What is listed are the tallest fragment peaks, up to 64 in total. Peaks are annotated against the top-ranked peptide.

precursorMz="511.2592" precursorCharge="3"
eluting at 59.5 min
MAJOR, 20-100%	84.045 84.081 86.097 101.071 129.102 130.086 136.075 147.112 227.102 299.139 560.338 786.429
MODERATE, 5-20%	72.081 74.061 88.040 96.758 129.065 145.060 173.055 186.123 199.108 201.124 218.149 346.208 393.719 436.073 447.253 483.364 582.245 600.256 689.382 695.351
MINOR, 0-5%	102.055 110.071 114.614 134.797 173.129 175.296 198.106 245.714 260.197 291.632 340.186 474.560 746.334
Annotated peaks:
y1 2+: 74.06
E-H2O immonium: 84.05
K-NH3 immonium: 84.08
L/I immonium: 86.10
a1: 88.04
Q immonium: 101.07
E immonium: 102.06
y1-H2O: 129.10
y1-NH3: 130.09
a2: 145.06
y1: 147.11
b2: 173.06
y2-NH3: 201.12
y2: 218.15
int(PEL): 340.19
y4: 346.21
y8 2+: 393.72
y5: 447.25
y6: 560.34
b6-H2O: 600.26
y7: 689.38
b7: 746.33
y8: 786.43
Top candidate: DGDKTTQPELTGAAK, probability 0.99
Modifications: none
Molecular formula: C63H106N18O26
Monoisotopic mass: 1530.7526 Da
Matched intensity: 68%
Bond coverage: 8 of 14
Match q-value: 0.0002
Neutral mass: 1530.756 Da
Residues the ladder does not order: D1-G2, D3-Q7, G12-A13

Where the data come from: Organism: Trichoplax sp. H2. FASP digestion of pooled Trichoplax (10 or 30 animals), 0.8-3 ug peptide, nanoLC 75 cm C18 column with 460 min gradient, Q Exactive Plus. Recorded for this sample: material: whole animals. Proteins were digested with trypsin. The fragments were produced by HCD.